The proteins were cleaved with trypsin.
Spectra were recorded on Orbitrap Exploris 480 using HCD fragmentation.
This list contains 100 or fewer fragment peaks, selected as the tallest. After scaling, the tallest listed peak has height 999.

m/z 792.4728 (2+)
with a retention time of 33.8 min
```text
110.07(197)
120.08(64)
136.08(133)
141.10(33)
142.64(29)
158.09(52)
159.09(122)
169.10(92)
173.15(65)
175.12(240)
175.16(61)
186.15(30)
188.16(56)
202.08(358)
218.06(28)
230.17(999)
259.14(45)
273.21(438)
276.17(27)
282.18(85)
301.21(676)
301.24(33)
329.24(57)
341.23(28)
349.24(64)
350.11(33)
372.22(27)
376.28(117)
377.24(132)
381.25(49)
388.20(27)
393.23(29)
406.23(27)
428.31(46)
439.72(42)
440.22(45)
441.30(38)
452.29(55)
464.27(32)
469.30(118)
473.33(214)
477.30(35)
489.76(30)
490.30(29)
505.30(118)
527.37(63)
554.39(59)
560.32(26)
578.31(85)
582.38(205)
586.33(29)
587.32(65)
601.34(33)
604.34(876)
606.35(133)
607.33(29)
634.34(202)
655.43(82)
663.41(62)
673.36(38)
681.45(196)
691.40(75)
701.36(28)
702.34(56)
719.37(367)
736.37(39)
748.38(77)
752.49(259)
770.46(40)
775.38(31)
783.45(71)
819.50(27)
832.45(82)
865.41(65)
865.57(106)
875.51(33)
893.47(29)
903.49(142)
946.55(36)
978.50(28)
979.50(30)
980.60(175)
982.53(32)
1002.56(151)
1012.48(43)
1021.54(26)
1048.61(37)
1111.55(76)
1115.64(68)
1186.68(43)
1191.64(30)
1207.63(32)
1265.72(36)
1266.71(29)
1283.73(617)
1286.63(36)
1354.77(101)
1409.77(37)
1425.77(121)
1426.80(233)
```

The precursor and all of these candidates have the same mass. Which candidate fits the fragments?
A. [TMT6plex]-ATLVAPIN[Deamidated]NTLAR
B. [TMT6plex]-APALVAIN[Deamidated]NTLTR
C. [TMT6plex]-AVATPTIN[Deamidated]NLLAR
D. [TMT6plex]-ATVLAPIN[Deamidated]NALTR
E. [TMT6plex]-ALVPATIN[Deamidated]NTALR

B: [TMT6plex]-APALVAIN[Deamidated]NTLTR.

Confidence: 99%
Annotation: 175.12 = y(1), 276.17 = y(2), 490.30 = y(4), 604.34 = y(5), 719.37 = y(6), 832.45 = y(7), 903.49 = y(8), 1002.56 = y(9), 1115.64 = y(10), 1186.68 = y(11), 1283.73 = y(12), 301.21 = b(1), 469.30 = b(3), 582.38 = b(4), 681.45 = b(5), 752.49 = b(6), 865.57 = b(7), 980.60 = b(8), 158.09 = y(1)-NH3, 259.14 = y(2)-NH3, 372.22 = y(3)-NH3, 586.33 = y(5)-H2O, 587.32 = y(5)-NH3, 701.36 = y(6)-H2O, 702.34 = y(6)-NH3, 1265.72 = y(12)-H2O, 1266.71 = y(12)-NH3, 273.21 = a(1), 441.30 = a(3), 554.39 = a(4), 141.10 = int. PA-CO, 169.10 = int. PA, 282.18 = int. PAL, 381.25 = int. PALV, 452.29 = int. PALVA, 230.17 = cleaved tag